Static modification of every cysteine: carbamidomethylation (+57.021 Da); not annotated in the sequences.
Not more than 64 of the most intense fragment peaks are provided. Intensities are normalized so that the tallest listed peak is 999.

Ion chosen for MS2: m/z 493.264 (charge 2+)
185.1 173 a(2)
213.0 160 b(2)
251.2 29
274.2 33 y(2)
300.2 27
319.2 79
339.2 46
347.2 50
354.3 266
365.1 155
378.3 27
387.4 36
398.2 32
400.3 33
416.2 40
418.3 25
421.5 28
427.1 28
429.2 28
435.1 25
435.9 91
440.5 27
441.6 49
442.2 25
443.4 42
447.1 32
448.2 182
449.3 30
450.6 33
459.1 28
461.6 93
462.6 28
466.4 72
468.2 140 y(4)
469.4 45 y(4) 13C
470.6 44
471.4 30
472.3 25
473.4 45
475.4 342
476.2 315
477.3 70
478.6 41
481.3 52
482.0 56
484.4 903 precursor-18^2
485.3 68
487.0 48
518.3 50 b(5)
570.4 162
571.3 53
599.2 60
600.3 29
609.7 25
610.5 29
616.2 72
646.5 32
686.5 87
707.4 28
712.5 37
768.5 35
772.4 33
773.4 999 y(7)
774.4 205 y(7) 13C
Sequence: VIASM[Oxidation]GHVR, probability 0.55

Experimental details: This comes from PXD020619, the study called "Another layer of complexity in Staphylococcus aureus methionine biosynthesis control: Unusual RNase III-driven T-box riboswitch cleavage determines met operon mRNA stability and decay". Species of origin: Staphylococcus aureus subsp. aureus str. Newman. Enzyme: trypsin. The fragments were produced by CID. Fragment tolerance: 0.5 m/z.